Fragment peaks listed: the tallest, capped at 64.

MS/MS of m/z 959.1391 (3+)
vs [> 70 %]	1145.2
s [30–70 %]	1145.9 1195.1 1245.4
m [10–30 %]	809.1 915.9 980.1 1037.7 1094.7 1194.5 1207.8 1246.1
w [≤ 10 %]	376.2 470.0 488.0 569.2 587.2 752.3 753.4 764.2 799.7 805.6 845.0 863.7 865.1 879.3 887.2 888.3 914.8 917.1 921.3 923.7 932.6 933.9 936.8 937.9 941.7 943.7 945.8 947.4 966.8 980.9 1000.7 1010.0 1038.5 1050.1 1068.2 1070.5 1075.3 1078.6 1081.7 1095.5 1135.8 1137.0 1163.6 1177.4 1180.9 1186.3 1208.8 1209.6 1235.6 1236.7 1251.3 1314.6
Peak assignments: 376.2 is y1 +K(tmt), 809.1 is y12++, 915.9 is y14++ +TI, 980.1 is y16++ +GA, 1037.7 is y17++ +D, 1145.2 is y19++ +TN, 1195.1 is y20++ +V, 1245.4 is y21++ +T, 587.2 is b6, 1094.7 is y18++ or b21++
Peptide matches:
1) DGDVTVTNDGATILSMMDVDHQIAK(tmt) (0.90)
Mods: a TMT 6/10/11-plex tag on K25 | Calculated mass: 2874.3942 Da | Precursor error: +0.4 ppm | Bond coverage: 8 of 24 | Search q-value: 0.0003 | Source protein: T-complex protein 1 subunit epsilon (CCT5, P48643) | Species: Homo sapiens | Measured neutral mass: 2874.395 Da | Stretches of unproven order: D1-V4, T7-N8, G10-A11, T12-I13, L14-A24

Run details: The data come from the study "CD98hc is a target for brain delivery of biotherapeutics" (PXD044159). Sample species: Homo sapiens. Proteins were digested with trypsin. Instrument and fragmentation method: Orbitrap Fusion, CID. Fragments were measured at unit resolution, so match them within 0.5 m/z.